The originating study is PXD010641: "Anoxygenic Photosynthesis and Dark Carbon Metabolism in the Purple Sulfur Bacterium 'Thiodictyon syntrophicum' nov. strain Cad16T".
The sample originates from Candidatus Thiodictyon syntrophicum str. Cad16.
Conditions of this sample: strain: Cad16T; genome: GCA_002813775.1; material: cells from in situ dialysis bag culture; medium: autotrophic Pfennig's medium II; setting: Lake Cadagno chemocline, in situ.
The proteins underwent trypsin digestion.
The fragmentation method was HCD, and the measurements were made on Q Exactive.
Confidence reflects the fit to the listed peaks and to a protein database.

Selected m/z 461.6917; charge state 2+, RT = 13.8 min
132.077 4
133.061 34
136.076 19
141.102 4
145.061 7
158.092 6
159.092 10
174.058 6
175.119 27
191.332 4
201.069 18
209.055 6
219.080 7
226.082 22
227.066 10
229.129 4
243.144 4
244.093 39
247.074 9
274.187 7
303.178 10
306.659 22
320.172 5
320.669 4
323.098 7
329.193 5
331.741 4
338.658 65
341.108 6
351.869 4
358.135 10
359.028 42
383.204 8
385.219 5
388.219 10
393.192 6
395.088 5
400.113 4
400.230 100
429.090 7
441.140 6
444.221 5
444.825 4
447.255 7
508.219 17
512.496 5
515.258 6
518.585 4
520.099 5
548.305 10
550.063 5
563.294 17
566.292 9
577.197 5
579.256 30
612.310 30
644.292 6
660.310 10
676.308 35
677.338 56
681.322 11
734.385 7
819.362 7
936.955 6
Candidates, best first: {"MDPADM(ox)AR": 0.99}
Modified residues: oxidation on M6
Chemical formula: C35H59N11O14S2
Calculated mass: 921.3684 Da
Mass error: +0.4 ppm
Intensity explained: 31%
Backbone bonds with an ion: 5 of 7
Residues whose order the peaks leave open: M1-D2, M6-A7
Assigned peaks:
132.077 4 none
133.061 34 none
136.076 19 none
141.102 4 none
145.061 7 none
158.092 6 y1-NH3
159.092 10 none
174.058 6 none
175.119 27 y1
191.332 4 none
201.069 18 none
209.055 6 none
219.080 7 a2
226.082 22 none
227.066 10 none
229.129 4 y2-NH3
243.144 4 none
244.093 39 none
247.074 9 b2
274.187 7 none
303.178 10 none
306.659 22 y6-CH4SO 2+
320.172 5 none
320.669 4 none
323.098 7 none
329.193 5 y3-CH4SO
331.741 4 none
338.658 65 y6 2+
341.108 6 none
351.869 4 none
358.135 10 none
359.028 42 none
383.204 8 none
385.219 5 none
388.219 10 none
393.192 6 y3
395.088 5 none
400.113 4 none
400.230 100 none
429.090 7 none
441.140 6 none
444.221 5 y4-CH4SO
444.825 4 none
447.255 7 none
508.219 17 y4
512.496 5 none
515.258 6 y5-CH4SO
518.585 4 none
520.099 5 none
548.305 10 none
550.063 5 none
563.294 17 none
566.292 9 none
577.197 5 none
579.256 30 y5
612.310 30 y6-CH4SO
644.292 6 none
660.310 10 none
676.308 35 y6
677.338 56 none
681.322 11 none
734.385 7 none
819.362 7 none
936.955 6 none